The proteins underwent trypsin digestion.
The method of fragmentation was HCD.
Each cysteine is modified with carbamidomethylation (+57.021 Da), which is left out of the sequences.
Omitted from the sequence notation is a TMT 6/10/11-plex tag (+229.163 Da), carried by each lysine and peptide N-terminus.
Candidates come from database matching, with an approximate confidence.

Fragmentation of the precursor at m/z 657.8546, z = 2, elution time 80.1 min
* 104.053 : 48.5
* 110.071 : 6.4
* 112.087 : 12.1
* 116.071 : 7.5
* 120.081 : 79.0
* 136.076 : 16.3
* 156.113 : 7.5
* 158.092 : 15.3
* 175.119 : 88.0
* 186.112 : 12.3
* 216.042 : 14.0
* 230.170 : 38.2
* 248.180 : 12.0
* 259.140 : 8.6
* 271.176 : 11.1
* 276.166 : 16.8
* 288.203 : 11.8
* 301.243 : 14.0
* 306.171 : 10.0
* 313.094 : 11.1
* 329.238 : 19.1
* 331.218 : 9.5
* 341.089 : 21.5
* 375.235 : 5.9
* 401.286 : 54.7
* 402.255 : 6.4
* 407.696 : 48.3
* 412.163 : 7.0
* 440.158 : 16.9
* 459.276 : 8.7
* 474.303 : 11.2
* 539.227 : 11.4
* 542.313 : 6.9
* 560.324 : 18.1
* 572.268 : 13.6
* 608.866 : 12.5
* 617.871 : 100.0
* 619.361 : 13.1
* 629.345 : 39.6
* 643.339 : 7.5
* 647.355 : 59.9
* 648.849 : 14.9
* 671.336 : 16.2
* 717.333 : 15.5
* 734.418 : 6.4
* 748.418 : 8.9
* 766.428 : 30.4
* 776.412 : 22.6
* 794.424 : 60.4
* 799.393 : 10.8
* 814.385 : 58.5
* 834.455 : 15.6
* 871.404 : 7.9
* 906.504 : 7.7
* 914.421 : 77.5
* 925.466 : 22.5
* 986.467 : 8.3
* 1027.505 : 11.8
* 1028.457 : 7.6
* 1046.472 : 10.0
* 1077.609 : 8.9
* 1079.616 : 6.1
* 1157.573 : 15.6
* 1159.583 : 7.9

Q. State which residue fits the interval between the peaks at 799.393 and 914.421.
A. Subtraction gives 115.028, which matches the residue mass of aspartate (D) (115.027).

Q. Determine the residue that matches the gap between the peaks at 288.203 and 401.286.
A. The peaks are 113.083 apart, matching leucine or isoleucine (L/I) with residue mass 113.084.

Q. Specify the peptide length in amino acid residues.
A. Its length is 8 residues.

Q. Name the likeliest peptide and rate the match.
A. VY[Phospho]VQDILR, confident

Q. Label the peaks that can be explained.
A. imm. R-NH3 at 112.087, imm. Y at 136.076, y1-NH3 at 158.092, y1 at 175.119, imm. Y(ph) at 216.042, cleaved tag at 230.170, y2-NH3 at 271.176, y2 at 288.203, a1 at 301.243, b1 at 329.238, y3 at 401.286, b2 at 572.268, precursor-H3PO4++ at 608.866, a3 at 643.339, precursor-H2O++ at 648.849, b3 at 671.336, b4 at 799.393, b5 at 914.421, y7 at 986.467, b6 at 1027.505

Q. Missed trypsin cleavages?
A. No, none.

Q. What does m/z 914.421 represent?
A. Assignment for m/z 914.421: b5, i.e. the first 5 residues (VYVQD), charge 1+.

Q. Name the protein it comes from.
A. Nitric oxide synthase, inducible (NOS2, P35228), residues 1054 to 1061.